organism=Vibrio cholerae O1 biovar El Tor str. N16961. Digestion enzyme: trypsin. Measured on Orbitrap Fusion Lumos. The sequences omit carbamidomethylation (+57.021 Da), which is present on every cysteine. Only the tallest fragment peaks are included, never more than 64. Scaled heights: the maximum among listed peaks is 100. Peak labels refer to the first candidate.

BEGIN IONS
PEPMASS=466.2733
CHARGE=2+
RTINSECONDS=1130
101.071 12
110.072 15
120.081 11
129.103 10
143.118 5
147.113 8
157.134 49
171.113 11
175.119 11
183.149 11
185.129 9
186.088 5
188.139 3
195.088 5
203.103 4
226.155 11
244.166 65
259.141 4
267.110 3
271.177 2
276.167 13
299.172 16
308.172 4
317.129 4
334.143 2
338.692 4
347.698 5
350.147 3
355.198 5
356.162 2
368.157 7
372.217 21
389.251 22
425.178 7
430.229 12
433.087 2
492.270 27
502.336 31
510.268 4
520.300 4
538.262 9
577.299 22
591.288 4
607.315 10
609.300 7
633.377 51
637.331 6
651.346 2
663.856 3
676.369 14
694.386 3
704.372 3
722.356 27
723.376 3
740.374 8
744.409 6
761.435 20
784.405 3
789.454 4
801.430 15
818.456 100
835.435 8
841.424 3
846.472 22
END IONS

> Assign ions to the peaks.
175.119 [y1 +R], 276.167 [y2 +T], 389.251 [y3 +L], 502.336 [y4 +L], 633.377 [y5 +M], 761.435 [y6 +Q], 818.456 [y7 +G], 171.113 [b2 +IG], 299.172 [b3 +Q], 259.141 [y2-NH3], 744.409 [y6-NH3], 372.217 [y6-H2O^2], 801.430 [y7-NH3], 143.118 [a2], 271.177 [a3], 186.088 [internal GQ], 317.129 [internal GQM], 101.071 [imm Q]

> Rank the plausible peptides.
#1 IGQMLLTR: near certain
Likely also present: ALTEHGIVFGEPK, 3+, precursor 466.59. Ions: 147.113 [y1], 185.129 [b2], 244.166 [y2], 430.229 [y4], 577.299 [y5], 609.300 [b6], 676.369 [y6], 789.454 [y7], 846.472 [y8]